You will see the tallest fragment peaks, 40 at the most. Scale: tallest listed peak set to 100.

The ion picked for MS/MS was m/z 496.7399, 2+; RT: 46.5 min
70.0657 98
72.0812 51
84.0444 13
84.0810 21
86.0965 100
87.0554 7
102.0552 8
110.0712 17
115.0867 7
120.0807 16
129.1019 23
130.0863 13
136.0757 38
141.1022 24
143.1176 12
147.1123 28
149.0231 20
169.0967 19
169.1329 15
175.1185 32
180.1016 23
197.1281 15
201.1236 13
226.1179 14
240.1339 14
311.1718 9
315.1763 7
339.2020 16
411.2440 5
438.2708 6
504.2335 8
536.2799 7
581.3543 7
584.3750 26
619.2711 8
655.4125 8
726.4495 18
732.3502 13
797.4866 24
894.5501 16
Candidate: M(ox)LLDDVDR
Estimated probability: 45%
Alternative assignments: LM(ox)LDEAER (prob. 30%)
The fragments do not clearly separate these candidates.
Assignments for the leading candidate: 72.0812 [immonium V]; 86.0965 [immonium L/I]; 175.1185 [y1]; 504.2335 [y4]; 619.2711 [y5]; 732.3502 [y6]
Likely co-fragmented peptide: VPAAAPQLVK (2+), giving 147.1123 [y1]; 197.1281 [b2]; 339.2020 [b4]; 584.3750 [y5]; 655.4125 [y6]; 726.4495 [y7]; 797.4866 [y8]

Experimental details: The sample material stems from Schistosoma mansoni. Sample conditions: material: male head; time: adult, 45 days after mouse infection; sex: male. The proteins were cleaved with trypsin.